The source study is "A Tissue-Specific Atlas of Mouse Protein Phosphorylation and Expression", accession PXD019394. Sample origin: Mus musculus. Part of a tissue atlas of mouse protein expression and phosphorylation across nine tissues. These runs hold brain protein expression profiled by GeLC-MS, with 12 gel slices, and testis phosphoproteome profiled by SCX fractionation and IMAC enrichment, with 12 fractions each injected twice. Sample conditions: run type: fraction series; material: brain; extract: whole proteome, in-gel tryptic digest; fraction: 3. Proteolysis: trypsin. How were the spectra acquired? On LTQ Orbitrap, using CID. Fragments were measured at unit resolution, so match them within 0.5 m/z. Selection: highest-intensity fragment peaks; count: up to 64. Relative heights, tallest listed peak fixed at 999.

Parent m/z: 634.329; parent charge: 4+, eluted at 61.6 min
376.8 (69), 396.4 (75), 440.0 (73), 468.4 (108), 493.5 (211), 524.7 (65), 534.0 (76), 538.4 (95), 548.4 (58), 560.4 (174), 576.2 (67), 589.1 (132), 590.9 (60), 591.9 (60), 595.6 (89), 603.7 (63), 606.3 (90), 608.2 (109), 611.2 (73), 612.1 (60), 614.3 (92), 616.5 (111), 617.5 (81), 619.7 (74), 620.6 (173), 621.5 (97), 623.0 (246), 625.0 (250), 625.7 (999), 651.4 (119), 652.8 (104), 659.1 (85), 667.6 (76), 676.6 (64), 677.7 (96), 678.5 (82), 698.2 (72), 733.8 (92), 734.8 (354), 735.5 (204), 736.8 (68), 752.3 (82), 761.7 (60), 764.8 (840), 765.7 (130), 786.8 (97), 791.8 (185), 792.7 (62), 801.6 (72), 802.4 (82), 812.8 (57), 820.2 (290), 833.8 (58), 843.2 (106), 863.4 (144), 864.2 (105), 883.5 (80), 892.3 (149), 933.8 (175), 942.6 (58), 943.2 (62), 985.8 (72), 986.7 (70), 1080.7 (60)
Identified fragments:
  560.4 y5
  883.5 y8 +HSV
  591.9 y10++ +LW
  734.8 y13++ +NDG
  791.8 y14++ +L
  820.2 y15++ +G
  863.4 y16++ +S
  892.3 y17++ +G
  942.6 y18++ +T
  538.4 b5
  651.4 b6 +L
  752.3 b7 +T
  376.8 b7++
  534.0 b11++
  590.9 b12++ +N
  733.8 b15++ +DGL
Leading candidate: HGTEILTGSGLNDGLWHSVSINAR
Certainty: probable, 90%
Bonds covered: 12 of 23; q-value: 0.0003; From protein: Contactin-associated protein like 5-1 (Cntnap5a, Q0V8T9); Protein positions: 435-458; Organism: Mus musculus